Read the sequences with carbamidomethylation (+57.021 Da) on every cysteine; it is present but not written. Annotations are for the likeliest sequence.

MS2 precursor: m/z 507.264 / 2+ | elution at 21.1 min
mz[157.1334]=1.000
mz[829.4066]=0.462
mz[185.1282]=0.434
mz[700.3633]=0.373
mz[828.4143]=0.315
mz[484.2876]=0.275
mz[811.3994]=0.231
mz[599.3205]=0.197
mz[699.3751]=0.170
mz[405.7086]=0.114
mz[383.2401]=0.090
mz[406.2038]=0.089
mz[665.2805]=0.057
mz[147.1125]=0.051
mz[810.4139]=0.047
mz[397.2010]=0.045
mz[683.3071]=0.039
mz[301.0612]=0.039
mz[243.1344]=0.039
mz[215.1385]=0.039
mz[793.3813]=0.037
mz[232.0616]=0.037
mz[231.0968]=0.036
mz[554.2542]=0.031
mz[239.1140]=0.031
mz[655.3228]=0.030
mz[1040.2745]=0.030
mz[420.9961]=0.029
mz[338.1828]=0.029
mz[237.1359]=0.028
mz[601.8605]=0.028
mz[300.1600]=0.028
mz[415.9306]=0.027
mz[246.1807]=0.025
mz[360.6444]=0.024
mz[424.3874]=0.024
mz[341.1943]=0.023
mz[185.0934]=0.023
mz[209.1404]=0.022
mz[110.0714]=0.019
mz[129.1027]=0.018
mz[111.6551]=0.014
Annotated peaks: {"y1": 147.1125, "y2": 246.1807, "y3": 383.2401, "y4": 484.2876, "y5": 599.3205, "y5^2+": 300.1600, "y6": 700.3633, "y7": 829.4066, "b2": 185.1282, "y1-H2O": 129.1027, "y7-H2O": 811.3994, "y7-H2O^2+": 406.2038, "a2": 157.1334, "internal-HV-CO": 209.1404, "internal-LE-CO": 215.1385, "internal-ET": 231.0968, "internal-HV": 237.1359, "internal-TH": 239.1140, "internal-LE": 243.1344, "internal-THV": 338.1828, "imm H": 110.0714}
Match: ALETN[Deamidated]THVK 0.90
Modifications: deamidation on N5
Explained intensity: 75%
Cleavages seen: 7 of 8

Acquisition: Species: Homo sapiens. Cleaved with trypsin. Spectra were acquired by HCD fragmentation.